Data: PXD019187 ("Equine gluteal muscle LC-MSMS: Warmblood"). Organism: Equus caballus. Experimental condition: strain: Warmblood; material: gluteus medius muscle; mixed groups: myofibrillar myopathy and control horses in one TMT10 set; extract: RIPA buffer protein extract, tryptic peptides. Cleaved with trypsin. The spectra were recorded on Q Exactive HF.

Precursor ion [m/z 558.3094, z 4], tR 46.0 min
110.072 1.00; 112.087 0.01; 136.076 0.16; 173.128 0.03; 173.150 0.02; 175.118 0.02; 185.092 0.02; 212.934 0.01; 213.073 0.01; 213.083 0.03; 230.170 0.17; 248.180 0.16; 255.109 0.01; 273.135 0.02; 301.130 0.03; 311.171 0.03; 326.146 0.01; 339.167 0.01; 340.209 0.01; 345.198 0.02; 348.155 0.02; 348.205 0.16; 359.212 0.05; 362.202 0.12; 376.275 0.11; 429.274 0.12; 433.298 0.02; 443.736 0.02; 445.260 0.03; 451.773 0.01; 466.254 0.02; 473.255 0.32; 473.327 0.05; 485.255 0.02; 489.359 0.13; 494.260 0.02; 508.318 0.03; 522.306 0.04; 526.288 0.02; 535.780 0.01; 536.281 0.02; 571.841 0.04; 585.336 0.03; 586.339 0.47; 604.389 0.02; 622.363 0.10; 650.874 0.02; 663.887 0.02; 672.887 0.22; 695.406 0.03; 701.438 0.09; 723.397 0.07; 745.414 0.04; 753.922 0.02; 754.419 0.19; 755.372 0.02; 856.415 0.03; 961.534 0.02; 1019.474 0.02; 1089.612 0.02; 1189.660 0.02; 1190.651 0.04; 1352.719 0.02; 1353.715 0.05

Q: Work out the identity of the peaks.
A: y1 (376.275) | y2 (489.359) | y3 (604.389) | y4 (701.438) | y5²⁺ (429.274) | y7²⁺ (522.306) | y8²⁺ (571.841) | y9²⁺ (622.363) | y10²⁺ (672.887) | y11²⁺ (754.419) | b1 (359.212) | b2 (473.255) | b3 (586.339) | b4 (723.397) | b4²⁺ (362.202) | b5²⁺ (443.736) | b6²⁺ (494.260) | y10-H2O²⁺ (663.887) | y11-H2O²⁺ (745.414) | b6-H2O²⁺ (485.255) | b7-H2O²⁺ (535.780) | a2 (445.260) | a4 (695.406) | internal HY-CO (273.135) | internal HY (301.130) | imm(H) (110.072) | imm(R-NH3) (112.087) | imm(Y) (136.076) | whole tag (230.170) | b7-H2O²⁺+i (536.281)

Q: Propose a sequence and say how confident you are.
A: [+229.1629]-ENLHYTTVADRPDIK[+229.1629] (99%)

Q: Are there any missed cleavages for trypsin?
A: Missed cleavages: none.

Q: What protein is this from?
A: Nebulin (NEB, F6U1P4), residues 6944 to 6958.

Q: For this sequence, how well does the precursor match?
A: The theoretical m/z is 558.3113, which gives an error of -3.3 ppm.